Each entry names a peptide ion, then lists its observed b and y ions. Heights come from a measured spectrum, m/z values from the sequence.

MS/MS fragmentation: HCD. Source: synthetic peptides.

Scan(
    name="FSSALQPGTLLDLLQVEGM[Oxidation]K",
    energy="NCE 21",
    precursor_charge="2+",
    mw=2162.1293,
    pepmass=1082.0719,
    mz=[351.170, 393.177, 480.212, 506.261, 579.281, 634.320, 707.339, 765.416, 820.423, 829.445, 885.987, 889.441, 933.507, 1002.525, 1048.534, 1115.609, 1161.618, 1230.636, 1274.702, 1343.721, 1432.772, 1456.805, 1529.824, 1657.883],
    intensity=[10.0, 7.2, 10.8, 20.8, 4.2, 92.3, 12.3, 6.1, 8.0, 8.9, 2.4, 3.3, 6.3, 4.8, 8.9, 4.9, 9.4, 3.5, 4.8, 2.8, 2.8, 4.3, 100.0, 8.0],
    label=["y3", "b4", "y4", "b5", "y5", "b6", "y6", "y14²⁺", "y7", "y15²⁺", "y16²⁺", "b9", "y8", "b10", "y9", "b11", "y10", "b12", "y11", "b13", "y13", "b14", "y14", "y15"]
)

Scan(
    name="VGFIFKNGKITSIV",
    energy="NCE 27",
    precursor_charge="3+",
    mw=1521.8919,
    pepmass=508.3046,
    mz=[118.086, 157.097, 231.170, 304.166, 417.250, 419.250, 480.298, 496.290, 552.832, 553.832, 564.318, 603.356, 610.374, 646.872, 683.908, 692.413, 703.414, 712.419, 717.451, 806.456, 831.493, 863.477, 959.588, 991.572, 1104.656, 1106.657],
    intensity=[100.0, 14.6, 9.2, 48.7, 12.9, 1.1, 2.7, 1.8, 5.7, 10.1, 7.9, 6.1, 8.0, 44.4, 18.3, 2.8, 19.3, 43.2, 2.0, 2.2, 3.5, 2.0, 2.1, 5.7, 3.4, 1.9],
    label=["y1", "b2", "y2", "b3", "b4", "y4", "y9²⁺", "b9²⁺", "b10²⁺", "y10²⁺", "b5", "b11²⁺", "y11²⁺", "b12²⁺", "y12²⁺", "b6", "b13²⁺", "y13²⁺", "y7", "b7", "y8", "b8", "y9", "b9", "b10", "y10"]
)

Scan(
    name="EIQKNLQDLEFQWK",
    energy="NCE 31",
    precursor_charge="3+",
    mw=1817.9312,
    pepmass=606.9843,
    mz=[147.113, 243.134, 333.192, 461.251, 608.319, 724.880, 737.362, 788.910, 850.446, 965.473, 1093.531],
    intensity=[32.3, 14.2, 81.8, 50.7, 92.3, 31.5, 100.0, 11.7, 51.5, 78.9, 13.6],
    label=["y1", "b2", "y2", "y3", "y4", "y11²⁺", "y5", "y12²⁺", "y6", "y7", "y8"]
)

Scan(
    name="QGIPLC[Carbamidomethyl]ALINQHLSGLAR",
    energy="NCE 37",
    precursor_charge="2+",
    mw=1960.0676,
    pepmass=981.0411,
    mz=[175.119, 186.087, 299.171, 503.294, 616.378, 740.376, 753.437, 831.959, 995.538, 1108.622, 1221.706, 1292.743, 1452.774, 1662.911],
    intensity=[90.9, 75.1, 75.2, 39.0, 28.6, 15.7, 35.6, 21.7, 100.0, 90.4, 47.5, 57.5, 49.6, 81.7],
    label=["y1", "b2", "b3", "y5", "y6", "b7", "y7", "y15²⁺", "y9", "y10", "y11", "y12", "y13", "y15"]
)

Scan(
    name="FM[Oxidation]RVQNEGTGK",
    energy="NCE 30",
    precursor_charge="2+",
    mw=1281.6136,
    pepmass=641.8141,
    mz=[147.113, 204.134, 305.182, 362.203, 451.212, 491.246, 550.281, 605.289, 678.339, 733.348, 792.382, 832.416, 921.425, 978.446, 988.517, 1079.494, 1136.515],
    intensity=[44.4, 100.0, 37.4, 69.6, 10.5, 19.2, 8.3, 21.6, 22.4, 8.3, 19.5, 17.2, 39.5, 31.5, 8.9, 44.4, 23.4],
    label=["y1", "y2", "y3", "y4", "b3", "y5", "b4", "y6", "b5", "y7", "b6", "y8", "b7", "b8", "y9", "b9", "b10"]
)

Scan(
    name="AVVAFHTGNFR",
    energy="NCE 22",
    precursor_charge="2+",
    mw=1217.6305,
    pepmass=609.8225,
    mz=[171.113, 175.119, 270.181, 322.187, 341.218, 366.183, 436.230, 439.717, 475.236, 488.287, 493.252, 524.770, 574.304, 594.299, 625.346, 726.393, 731.358, 878.427, 897.458, 949.464, 1044.526, 1048.532],
    intensity=[61.5, 20.1, 27.3, 2.2, 26.7, 8.5, 1.9, 13.4, 34.9, 18.9, 14.5, 100.0, 5.3, 27.9, 13.7, 6.6, 42.3, 24.5, 1.1, 19.0, 3.6, 10.3],
    label=["b2", "y1", "b3", "y2", "b4", "y6²⁺", "y3", "y7²⁺", "y8²⁺", "b5", "y4", "y9²⁺", "y10²⁺", "y5", "b6", "b7", "y6", "y7", "b9", "y8", "b10", "y9"]
)

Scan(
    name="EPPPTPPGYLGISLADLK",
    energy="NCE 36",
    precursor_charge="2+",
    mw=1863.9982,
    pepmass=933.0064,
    mz=[147.113, 227.103, 260.197, 324.155, 375.224, 421.208, 446.261, 522.256, 559.345, 623.856, 646.377, 672.382, 759.461, 771.432, 816.483, 819.959, 868.485, 929.567, 936.446, 1092.630, 1149.651, 1246.704, 1343.757, 1444.805, 1541.857, 1638.910],
    intensity=[53.2, 42.8, 88.8, 26.4, 28.7, 3.6, 24.1, 5.9, 13.3, 8.8, 43.4, 81.9, 8.8, 2.2, 41.7, 35.2, 3.6, 22.7, 5.0, 8.1, 22.7, 44.9, 100.0, 8.7, 11.2, 14.4],
    label=["y1", "b2", "y2", "b3", "y3", "b4", "y4", "b5", "y5", "y12²⁺", "y6", "y13²⁺", "y7", "y15²⁺", "y8", "y16²⁺", "y17²⁺", "y9", "b9", "y10", "y11", "y12", "y13", "y14", "y15", "y16"]
)

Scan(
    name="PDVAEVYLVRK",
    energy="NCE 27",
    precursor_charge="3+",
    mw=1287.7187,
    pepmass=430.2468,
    mz=[147.113, 213.087, 258.187, 303.214, 312.155, 339.719, 383.193, 389.253, 402.282, 489.293, 512.235, 515.366, 538.827, 596.340, 611.304, 678.430, 774.367, 777.498, 977.578],
    intensity=[28.9, 32.2, 19.1, 12.1, 24.4, 50.3, 25.6, 14.3, 58.9, 24.1, 79.6, 100.0, 31.4, 52.3, 49.7, 73.0, 12.7, 12.6, 16.8],
    label=["y1", "b2", "y4²⁺", "y2", "b3", "y5²⁺", "b4", "y6²⁺", "y3", "y8²⁺", "b5", "y4", "y9²⁺", "y10²⁺", "b6", "y5", "b7", "y6", "y8"]
)